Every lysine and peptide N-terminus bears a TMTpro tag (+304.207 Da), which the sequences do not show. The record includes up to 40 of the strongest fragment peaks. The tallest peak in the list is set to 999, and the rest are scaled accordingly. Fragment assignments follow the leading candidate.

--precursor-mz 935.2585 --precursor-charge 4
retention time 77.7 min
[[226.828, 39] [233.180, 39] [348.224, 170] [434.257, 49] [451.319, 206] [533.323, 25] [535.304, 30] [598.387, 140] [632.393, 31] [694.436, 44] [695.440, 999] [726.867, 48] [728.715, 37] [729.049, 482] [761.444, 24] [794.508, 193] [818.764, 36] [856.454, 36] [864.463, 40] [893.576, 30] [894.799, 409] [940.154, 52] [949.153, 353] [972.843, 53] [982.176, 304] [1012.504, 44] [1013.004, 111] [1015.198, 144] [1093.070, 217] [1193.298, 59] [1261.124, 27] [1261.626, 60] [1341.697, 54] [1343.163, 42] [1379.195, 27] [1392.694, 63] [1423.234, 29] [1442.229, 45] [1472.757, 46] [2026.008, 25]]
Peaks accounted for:
348.22,y_3^2
434.26,b_1
451.32,y_1
533.32,b_2
598.39,y_2
632.39,b_3
695.44,y_3
726.87,b_9^2
729.05,b_13^3
794.51,y_4
818.76,b_16^3
856.45,b_17^3
893.58,y_5
894.80,b_18^3
949.15,b_19^3
982.18,b_20^3
1015.20,b_21^3
1093.07,b_13^2
1341.70,b_18^2
1423.23,b_19^2
1472.76,b_20^2
Candidate: EVVEQEYRDQGKDPATLDYVVPFK
Conf.: 99%
Other candidates: none found
Monoisotopic mass: 3737.0134 Da
Precursor error: -2.3 ppm
Explained intensity: 82%
Bond coverage: 13 of 23
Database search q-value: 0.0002
Observed mass: 3737.005 Da

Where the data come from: Proteolysis: trypsin. Instrument | Orbitrap Fusion Lumos.